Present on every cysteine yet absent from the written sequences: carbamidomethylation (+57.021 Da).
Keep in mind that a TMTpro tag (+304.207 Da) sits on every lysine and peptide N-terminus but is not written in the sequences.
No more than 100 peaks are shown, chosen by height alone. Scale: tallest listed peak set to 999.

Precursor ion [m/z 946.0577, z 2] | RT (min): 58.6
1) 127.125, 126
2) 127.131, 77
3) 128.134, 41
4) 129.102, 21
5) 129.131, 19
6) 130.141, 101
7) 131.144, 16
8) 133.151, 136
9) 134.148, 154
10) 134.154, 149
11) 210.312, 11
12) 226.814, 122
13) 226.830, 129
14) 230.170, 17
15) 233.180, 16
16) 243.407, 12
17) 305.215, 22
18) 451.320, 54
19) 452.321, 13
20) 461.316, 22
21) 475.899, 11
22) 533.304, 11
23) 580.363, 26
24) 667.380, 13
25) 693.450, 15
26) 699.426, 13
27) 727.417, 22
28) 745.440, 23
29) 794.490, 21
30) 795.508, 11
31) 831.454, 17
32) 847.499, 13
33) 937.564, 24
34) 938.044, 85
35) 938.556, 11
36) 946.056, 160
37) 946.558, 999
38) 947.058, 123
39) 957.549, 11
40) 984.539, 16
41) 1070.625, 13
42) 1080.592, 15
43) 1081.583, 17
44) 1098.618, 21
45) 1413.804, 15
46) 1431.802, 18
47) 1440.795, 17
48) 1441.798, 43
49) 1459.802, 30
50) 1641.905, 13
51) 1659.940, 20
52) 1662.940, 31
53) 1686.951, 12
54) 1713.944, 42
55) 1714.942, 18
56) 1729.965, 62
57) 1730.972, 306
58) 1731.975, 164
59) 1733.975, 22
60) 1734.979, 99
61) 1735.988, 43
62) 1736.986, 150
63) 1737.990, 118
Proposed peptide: RHEAWITLEK, high
Theoretical neutral mass: 1890.0973 Da
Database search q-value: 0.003
Precursor neutral mass: 1890.101 Da
Order not fixed by the main ion series: H2-E3, A4-W5
Ions assigned: tag reporter (127.125); tag reporter (127.131); tag reporter (128.134); tag reporter (129.131); tag reporter (130.141); tag reporter (131.144); tag reporter (133.151); tag reporter (134.148); tag reporter (134.154); intact tag (305.215); y1+ (451.320); y1+ M+1 (452.321); b1+ (461.316); y2+ (580.363); y3+ (693.450); a3+ (699.426); b3+ (727.417); y4+ (794.490); precursor++ (946.056); b5+ (984.539); b6-NH3+ (1080.592); b9+ (1440.795)

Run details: The digesting enzyme was trypsin. Spectrometer: Orbitrap Fusion Lumos.